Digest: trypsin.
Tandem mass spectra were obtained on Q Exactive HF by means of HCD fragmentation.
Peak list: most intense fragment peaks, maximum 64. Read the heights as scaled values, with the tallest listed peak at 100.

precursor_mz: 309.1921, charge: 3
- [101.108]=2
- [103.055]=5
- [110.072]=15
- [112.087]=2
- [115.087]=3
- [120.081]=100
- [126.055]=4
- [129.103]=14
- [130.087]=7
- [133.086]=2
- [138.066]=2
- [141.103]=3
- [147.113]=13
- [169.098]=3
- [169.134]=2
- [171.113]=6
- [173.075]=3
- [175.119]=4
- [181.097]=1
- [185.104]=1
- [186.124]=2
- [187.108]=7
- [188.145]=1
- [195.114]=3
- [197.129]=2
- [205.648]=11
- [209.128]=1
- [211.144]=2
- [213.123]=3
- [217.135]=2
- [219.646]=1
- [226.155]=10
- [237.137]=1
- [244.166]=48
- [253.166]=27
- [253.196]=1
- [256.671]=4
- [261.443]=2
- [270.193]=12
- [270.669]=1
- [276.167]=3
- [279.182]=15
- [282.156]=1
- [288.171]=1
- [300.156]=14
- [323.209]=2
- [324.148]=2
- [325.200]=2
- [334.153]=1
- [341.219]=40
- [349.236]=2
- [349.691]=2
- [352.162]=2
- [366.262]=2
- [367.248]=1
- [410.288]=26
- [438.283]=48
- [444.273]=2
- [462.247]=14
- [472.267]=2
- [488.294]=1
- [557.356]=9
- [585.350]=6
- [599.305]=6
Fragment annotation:
y1 147.113
y2 244.166
y3 341.219
y3++ 171.113
b2 270.193
b3 367.248
b4 438.283
b4++ 219.646
b5 585.350
y1-H2O 129.103
y1-NH3 130.087
y2-H2O 226.155
y3-H2O 323.209
b2-NH3 253.166
b3-H2O 349.236
b3-H2O++ 175.119
a4 410.288
a5 557.356
internal PA-CO 141.103
internal PA 169.098
internal PP 195.114
internal RPA 325.200
internal RPAF 472.267
immonium K 101.108
immonium R-NH3 112.087
immonium F 120.081
ID: LRPAFPPK
Confidence in the match: confident
Not ruled out: -
Modified residues: none
Theoretical neutral mass: 924.5545 Da
Precursor error: -0.1 ppm
Explained intensity: 73%
Backbone bonds with an ion: 6 of 7
Precursor neutral mass: 924.554 Da